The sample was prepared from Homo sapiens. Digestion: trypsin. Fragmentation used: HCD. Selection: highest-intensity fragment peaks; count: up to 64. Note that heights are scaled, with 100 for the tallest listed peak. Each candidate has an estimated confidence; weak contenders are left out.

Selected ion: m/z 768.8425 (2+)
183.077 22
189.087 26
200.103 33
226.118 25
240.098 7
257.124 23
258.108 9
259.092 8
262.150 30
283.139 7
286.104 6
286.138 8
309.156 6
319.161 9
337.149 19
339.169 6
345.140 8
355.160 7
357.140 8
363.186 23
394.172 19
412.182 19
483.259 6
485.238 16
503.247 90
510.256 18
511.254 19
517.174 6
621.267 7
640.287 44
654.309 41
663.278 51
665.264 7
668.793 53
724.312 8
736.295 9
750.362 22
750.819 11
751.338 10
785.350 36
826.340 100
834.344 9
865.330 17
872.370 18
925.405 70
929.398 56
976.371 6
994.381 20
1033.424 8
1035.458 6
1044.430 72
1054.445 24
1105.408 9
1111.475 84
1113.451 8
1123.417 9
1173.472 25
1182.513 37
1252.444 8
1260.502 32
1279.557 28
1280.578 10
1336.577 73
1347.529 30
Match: AQGPAGEVYC(cam)PSGDK as its M+1 isotope, strong, 90%
Modifications: carbamidomethylation on C10 | Elemental formula: C64H98N18O24S | Taxon: Homo sapiens | Precursor neutral mass: 1535.670 Da (M+1 peak) | Order not fixed by the main ion series: A1-Q2, P11-S12, G13-K15
Identified fragments: 319.161 -> y3, 503.247 -> y5, 663.278 -> y6, 826.340 -> y7, 925.405 -> y8, 1054.445 -> y9, 1111.475 -> y10, 1182.513 -> y11, 1279.557 -> y12, 640.287 -> y12²⁺, 1336.577 -> y13, 668.793 -> y13²⁺, 200.103 -> b2, 257.124 -> b3, 1033.424 -> b10, 485.238 -> y5-H2O, 724.312 -> y14-NH3²⁺, 183.077 -> b2-NH3, 240.098 -> b3-NH3, 337.149 -> b4-NH3, 1113.451 -> b11-NH3, 226.118 -> int. GPA, 258.108 -> int. AGE, 283.139 -> int. QGP, 286.138 -> int. GEV, 355.160 -> int. PAGE, 357.140 -> int. PSGD